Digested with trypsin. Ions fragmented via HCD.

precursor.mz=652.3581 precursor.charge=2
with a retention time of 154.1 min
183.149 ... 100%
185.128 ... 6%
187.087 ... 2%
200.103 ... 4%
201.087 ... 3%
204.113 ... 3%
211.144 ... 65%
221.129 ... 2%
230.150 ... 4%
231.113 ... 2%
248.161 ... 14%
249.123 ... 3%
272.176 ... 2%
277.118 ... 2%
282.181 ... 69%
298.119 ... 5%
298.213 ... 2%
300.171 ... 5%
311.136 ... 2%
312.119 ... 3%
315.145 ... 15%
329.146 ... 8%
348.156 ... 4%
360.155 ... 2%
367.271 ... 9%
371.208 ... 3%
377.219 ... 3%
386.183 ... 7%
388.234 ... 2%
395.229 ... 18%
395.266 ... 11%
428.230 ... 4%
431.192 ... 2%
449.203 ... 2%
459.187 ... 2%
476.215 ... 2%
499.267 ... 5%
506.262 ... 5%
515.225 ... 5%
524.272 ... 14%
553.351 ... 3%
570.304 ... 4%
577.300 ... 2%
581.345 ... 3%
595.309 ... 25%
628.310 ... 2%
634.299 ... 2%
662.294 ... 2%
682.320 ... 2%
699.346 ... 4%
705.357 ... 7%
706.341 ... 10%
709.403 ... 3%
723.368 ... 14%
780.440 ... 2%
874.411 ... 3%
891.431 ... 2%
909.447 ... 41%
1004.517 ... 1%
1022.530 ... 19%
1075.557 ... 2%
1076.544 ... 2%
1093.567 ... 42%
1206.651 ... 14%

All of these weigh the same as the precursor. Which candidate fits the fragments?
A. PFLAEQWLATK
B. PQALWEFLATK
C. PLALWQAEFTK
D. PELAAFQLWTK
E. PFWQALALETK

Select C (PLALWQAEFTK). b and y ions matched in the spectrum: 2 for A, 2 for B, 15 for C, 2 for D and 2 for E.

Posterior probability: 0.99
Marked peaks:
248.16	y2
395.23	y3
524.27	y4
595.31	y5
723.37	y6
909.45	y7
1022.53	y8
1093.57	y9
1206.65	y10
211.14	b2
282.18	b3
395.27	b4
581.35	b5
709.40	b6
780.44	b7
230.15	y2-H2O
377.22	y3-H2O
506.26	y4-H2O
577.30	y5-H2O
705.36	y6-H2O
706.34	y6-NH3
891.43	y7-H2O
1004.52	y8-H2O
1075.56	y9-H2O
1076.54	y9-NH3
183.15	a2
367.27	a4
553.35	a5
185.13	int(LA)
200.10	int(QA)
201.09	int(AE)
221.13	int(FT-CO)
231.11	int(FT-H2O)
249.12	int(FT)
272.18	int(LW-CO)
277.12	int(EF)
298.21	int(LAL)
300.17	int(LW)
311.14	int(QAE-H2O)
315.15	int(WQ)
329.15	int(QAE)
348.16	int(AEF)
371.21	int(ALW)
386.18	int(WQA)
428.23	int(LWQ)
449.20	int(AEFT)
476.22	int(QAEF)
499.27	int(ALWQ)
515.23	int(WQAE)